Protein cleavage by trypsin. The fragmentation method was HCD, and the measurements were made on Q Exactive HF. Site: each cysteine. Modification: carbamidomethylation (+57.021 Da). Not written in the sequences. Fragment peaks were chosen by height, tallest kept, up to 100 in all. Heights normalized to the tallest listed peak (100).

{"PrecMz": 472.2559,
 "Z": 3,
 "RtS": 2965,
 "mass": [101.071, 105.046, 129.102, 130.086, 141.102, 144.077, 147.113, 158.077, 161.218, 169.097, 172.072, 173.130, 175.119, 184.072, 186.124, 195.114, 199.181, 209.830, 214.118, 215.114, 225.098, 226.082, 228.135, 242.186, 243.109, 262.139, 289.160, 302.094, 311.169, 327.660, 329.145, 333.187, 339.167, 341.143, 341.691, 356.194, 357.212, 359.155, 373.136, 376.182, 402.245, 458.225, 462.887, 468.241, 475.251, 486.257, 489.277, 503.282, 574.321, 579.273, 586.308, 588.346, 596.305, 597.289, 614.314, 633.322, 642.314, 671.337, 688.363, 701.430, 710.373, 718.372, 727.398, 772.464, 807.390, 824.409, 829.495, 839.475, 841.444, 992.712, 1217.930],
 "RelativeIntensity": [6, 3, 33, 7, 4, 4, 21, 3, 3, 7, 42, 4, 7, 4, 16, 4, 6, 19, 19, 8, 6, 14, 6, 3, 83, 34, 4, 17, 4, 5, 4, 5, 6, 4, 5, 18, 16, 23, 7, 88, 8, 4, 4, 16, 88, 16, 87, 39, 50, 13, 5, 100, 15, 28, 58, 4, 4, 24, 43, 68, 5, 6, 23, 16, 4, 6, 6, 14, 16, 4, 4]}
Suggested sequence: KLDEQLNVVNDK
Confidence: near certain
Monoisotopic mass: 1413.7464 Da
Precursor error: -0.3 ppm
Share of listed intensity explained: 50%
Bonds covered: 10 of 11
Source protein: Serine--tRNA ligase (serS, A0A3Q8CB08)
Organism: Liquorilactobacillus hordei
Peaks accounted for: 475.251 = y4, 376.182 = y3, 614.314 = b5, 574.321 = y5, 688.363 = y6, 262.139 = y2, 129.102 = y1-H2O, 597.289 = b5-NH3, 671.337 = y6-NH3, 727.398 = b6, 359.155 = y3-NH3, 147.113 = y1, 214.118 = internal-NV, 841.444 = b7, 468.241 = b4-H2O, 486.257 = b4, 186.124 = internal-NV-CO, 357.212 = b3, 596.305 = b5-H2O, 130.086 = y1-NH3, 373.136 = internal-DEQ, 824.409 = b7-NH3, 228.135 = internal-LN, 101.071 = imm Q, 710.373 = b6-NH3, 329.145 = internal-VND, 458.225 = y4-NH3, 242.186 = b2
Apparently also in the isolation window: NGALVSINR, charge 2, m/z 472.27; its peaks: 172.072 = b2, 175.119 = y1, 243.109 = b3, 289.160 = y2, 356.194 = b4, 402.245 = y3, 489.277 = y4, 588.346 = y5, 701.430 = y6, 772.464 = y7